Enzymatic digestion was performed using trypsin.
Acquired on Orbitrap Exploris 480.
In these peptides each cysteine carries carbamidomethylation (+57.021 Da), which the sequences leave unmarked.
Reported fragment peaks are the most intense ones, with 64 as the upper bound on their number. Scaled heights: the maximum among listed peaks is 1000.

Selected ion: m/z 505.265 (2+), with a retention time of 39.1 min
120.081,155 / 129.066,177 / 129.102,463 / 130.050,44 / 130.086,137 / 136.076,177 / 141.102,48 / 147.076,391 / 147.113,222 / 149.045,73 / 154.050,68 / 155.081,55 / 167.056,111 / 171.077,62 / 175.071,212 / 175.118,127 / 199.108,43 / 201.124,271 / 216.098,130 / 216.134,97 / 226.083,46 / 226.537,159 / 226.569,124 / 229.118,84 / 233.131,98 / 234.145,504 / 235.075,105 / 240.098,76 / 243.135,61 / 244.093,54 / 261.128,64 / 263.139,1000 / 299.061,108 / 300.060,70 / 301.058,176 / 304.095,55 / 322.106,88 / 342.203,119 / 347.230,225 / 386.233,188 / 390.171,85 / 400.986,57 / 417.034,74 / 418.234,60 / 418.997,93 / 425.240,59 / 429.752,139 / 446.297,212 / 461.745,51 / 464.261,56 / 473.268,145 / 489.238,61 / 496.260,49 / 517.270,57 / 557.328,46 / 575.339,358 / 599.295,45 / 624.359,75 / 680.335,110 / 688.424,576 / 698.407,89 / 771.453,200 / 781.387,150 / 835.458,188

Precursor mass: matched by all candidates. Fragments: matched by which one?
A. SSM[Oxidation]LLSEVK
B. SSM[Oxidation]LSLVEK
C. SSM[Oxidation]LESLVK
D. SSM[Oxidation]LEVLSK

It is D, SSM[Oxidation]LEVLSK.

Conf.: 0.99
Matched peaks:
  147.113 y1
  234.145 y2
  347.230 y3
  446.297 y4
  575.339 y5
  688.424 y6
  835.458 y7
  418.234 y7^2+
  461.745 y8^2+
  175.071 b2
  322.106 b3
  129.102 y1-18
  130.086 y1-17
  216.134 y2-18
  557.328 y5-18
  386.233 y7-64^2+
  429.752 y8-64^2+
  304.095 b3-18
  147.076 a2
  473.268 parent-64^2+
  496.260 parent-18^2+
  342.203 int. LEV
  390.171 int. M[Oxidation]LE
  489.238 int. M[Oxidation]LEV